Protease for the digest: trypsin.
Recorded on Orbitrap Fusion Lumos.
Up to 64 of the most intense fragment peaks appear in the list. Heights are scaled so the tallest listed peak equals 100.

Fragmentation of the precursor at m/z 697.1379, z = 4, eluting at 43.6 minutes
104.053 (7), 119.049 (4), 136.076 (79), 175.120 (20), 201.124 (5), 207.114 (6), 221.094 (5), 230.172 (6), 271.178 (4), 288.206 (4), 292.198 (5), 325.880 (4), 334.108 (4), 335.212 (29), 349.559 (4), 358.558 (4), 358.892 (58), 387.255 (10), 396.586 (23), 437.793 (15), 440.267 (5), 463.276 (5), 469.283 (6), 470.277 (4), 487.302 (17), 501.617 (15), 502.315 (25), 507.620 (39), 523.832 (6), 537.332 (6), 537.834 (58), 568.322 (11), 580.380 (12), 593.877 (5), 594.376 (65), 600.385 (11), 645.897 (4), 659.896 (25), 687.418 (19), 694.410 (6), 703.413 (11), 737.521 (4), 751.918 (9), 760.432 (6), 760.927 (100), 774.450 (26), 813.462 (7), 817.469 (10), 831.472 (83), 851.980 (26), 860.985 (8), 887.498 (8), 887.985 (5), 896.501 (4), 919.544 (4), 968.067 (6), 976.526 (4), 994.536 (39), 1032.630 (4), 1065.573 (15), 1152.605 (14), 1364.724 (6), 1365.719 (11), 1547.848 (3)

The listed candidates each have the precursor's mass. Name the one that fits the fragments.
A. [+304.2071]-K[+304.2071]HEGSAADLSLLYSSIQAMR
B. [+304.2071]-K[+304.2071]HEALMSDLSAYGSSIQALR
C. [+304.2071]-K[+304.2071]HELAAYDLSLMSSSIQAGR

Which one? B, [+304.2071]-K[+304.2071]HEALMSDLSAYGSSIQALR.

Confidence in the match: 0.99
Peak identities: M immonium (104.053) | Y immonium (136.076) | y1 (175.120) | int LS (201.124) | int YG (221.094) | y2-17 (271.178) | y2 (288.206) | b2^3 (292.198) | int MSD (334.108) | b3^3 (335.212) | b4^3 (358.892) | b5^3 (396.586) | b2^2 (437.793) | b6^3 (440.267) | y4-17 (470.277) | y4 (487.302) | b3^2 (502.315) | b8^3 (507.620) | b4^2 (537.834) | b5^2 (594.376) | y5 (600.385) | b6^2 (659.896) | y6 (687.418) | b7-18^2 (694.410) | b7^2 (703.413) | b1 (737.521) | b8-18^2 (751.918) | b8^2 (760.927) | y7 (774.450) | y8-18 (813.462) | b9^2 (817.469) | y8 (831.472) | b10-18^2 (851.980) | b10^2 (860.985) | b11-18^2 (887.498) | b11-17^2 (887.985) | b11^2 (896.501) | y9-18 (976.526) | y9 (994.536) | y10 (1065.573) | y11 (1152.605)